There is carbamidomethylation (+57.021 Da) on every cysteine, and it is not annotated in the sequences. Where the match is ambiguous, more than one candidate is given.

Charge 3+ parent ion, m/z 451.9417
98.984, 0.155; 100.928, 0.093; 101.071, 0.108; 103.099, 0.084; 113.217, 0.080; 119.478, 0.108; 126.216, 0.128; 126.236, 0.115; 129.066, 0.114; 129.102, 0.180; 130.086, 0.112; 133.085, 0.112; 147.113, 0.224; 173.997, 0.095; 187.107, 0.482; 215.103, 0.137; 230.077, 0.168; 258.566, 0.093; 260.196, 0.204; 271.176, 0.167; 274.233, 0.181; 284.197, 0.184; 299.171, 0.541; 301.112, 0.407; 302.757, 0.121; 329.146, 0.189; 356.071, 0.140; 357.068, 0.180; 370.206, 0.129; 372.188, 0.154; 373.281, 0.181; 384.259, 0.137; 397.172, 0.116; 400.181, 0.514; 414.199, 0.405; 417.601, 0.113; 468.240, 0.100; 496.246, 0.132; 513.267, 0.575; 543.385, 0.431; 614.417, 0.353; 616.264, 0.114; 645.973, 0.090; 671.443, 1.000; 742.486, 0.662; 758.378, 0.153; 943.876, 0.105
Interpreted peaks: {"147.11": "y1", "260.20": "y2", "373.28": "y3", "543.39": "y5", "614.42": "y6", "671.44": "y7", "742.49": "y8", "215.10": "b2", "329.15": "b3", "400.18": "b4", "513.27": "b5", "129.10": "y1-H2O", "130.09": "y1-NH3", "496.25": "b5-NH3", "187.11": "a2", "372.19": "a4", "101.07": "internal AG-CO", "129.07": "internal AG", "230.08": "internal DN", "284.20": "internal ALV", "299.17": "internal NAL", "301.11": "internal DNA", "414.20": "internal DNAL"}
Candidates:
- VDNALVAGAGLILK (prob. 0.99)
PTMs: none | Theoretical neutral mass: 1352.8028 Da | Share of listed intensity explained: 72% | Backbone bonds with an ion: 11 of 13 | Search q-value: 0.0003 | Precursor neutral mass: 1352.803 Da

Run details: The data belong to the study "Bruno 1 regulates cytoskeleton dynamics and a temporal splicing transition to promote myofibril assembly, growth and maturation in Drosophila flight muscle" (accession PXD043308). Species of origin: Drosophila melanogaster. The sample: material: flight muscle. Protease for the digest: trypsin. Measured on Q Exactive HF (HCD).